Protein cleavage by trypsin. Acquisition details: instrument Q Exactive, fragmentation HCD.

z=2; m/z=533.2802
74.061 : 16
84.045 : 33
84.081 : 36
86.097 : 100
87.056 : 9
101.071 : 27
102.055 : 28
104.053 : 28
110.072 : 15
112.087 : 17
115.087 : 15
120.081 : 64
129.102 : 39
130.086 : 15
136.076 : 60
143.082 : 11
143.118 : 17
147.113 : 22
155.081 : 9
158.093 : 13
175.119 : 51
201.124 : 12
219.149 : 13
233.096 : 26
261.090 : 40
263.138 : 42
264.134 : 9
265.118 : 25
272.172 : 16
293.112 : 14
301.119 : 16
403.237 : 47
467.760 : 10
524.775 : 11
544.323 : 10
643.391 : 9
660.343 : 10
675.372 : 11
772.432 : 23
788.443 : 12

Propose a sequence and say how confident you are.
MELTYRPR (98%)

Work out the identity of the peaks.
y1 175.119 | y2 272.172 | y6++ 403.237 | y7++ 467.760 | b2 261.090 | y1-NH3 158.093 | y6-NH3 788.443 | a2 233.096 | int. TY 265.118 | immonium T 74.061 | immonium E-H2O 84.045 | immonium L/I 86.097 | immonium E 102.055 | immonium M 104.053 | immonium R-NH3 112.087 | immonium Y 136.076

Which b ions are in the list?
b2.